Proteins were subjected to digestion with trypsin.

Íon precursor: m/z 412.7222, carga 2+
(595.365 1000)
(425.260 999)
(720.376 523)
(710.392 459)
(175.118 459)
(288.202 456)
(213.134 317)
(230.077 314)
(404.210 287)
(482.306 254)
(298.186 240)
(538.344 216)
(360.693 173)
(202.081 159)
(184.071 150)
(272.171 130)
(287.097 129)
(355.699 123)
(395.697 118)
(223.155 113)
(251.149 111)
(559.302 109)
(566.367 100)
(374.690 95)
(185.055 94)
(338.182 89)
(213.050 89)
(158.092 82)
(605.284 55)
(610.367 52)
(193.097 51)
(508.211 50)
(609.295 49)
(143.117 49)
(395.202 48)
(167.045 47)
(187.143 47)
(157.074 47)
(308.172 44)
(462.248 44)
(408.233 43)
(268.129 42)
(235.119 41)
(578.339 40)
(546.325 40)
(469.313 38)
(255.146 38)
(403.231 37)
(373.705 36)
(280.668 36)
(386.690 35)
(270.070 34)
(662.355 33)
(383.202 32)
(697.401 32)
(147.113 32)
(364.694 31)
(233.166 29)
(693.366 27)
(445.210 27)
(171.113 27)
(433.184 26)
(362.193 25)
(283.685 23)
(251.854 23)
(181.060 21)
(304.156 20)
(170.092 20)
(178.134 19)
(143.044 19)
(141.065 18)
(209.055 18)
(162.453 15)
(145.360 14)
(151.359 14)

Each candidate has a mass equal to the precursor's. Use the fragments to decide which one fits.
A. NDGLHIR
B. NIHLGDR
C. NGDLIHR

Selected: A, NDGLHIR. Number of matched b and y ions: 10 for A, 3 for B and 6 for C.

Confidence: confident
Identified fragments: int. GL-CO = 143.12, y1-NH3 = 158.09, int. GL = 171.11, y1 = 175.12, a2 = 202.08, b2-NH3 = 213.05, int. LH-CO = 223.16, b2 = 230.08, int. LH = 251.15, b3-NH3 = 270.07, b3 = 287.10, y2 = 288.20, y5++ = 298.19, int. GLH = 308.17, y6++ = 355.70, parent-NH3++ = 404.21, y3-NH3 = 408.23, y3 = 425.26, y4 = 538.34, y5-NH3 = 578.34, y5 = 595.37, y6-NH3 = 693.37, y6 = 710.39